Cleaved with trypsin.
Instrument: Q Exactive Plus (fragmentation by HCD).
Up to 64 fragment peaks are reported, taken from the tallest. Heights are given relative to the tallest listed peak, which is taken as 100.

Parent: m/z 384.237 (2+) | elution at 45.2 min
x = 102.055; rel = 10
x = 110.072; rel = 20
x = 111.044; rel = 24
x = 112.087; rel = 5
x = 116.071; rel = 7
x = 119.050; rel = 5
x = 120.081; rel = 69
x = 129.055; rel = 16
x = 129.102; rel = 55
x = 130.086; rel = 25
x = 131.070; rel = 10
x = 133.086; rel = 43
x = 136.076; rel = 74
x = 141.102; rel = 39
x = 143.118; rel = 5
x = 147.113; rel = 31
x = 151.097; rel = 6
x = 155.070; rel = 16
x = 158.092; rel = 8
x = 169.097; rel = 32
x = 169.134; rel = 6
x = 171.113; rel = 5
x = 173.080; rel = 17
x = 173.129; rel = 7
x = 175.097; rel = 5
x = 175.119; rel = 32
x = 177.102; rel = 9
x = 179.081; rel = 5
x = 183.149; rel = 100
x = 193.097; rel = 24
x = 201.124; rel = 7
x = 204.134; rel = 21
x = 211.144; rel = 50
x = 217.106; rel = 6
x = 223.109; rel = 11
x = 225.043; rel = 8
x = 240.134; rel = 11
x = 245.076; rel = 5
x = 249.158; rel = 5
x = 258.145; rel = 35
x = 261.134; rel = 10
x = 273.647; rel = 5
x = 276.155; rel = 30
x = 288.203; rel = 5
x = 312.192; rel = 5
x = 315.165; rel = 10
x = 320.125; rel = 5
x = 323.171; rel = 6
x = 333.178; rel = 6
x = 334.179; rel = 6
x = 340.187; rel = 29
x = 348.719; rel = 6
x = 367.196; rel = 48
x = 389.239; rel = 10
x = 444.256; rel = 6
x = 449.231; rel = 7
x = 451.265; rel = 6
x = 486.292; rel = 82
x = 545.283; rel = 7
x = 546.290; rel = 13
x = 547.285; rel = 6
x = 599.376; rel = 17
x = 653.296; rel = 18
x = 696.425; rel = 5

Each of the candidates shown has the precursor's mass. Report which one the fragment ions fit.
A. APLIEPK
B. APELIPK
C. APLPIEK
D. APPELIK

Candidate C, APLPIEK. Series b and y, matched ions: 6 for A, 5 for B, 8 for C and 5 for D.

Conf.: 0.99
Fragment ions:
y4 486.292
y1-H2O 129.102
a2 141.102
y2-H2O 258.145
b2 169.097
y1 147.113
y2 276.155
internal PIE 340.187
y1-NH3 130.086
y5 599.376
E immonium 102.055
y3 389.239
y6++ 348.719
y6 696.425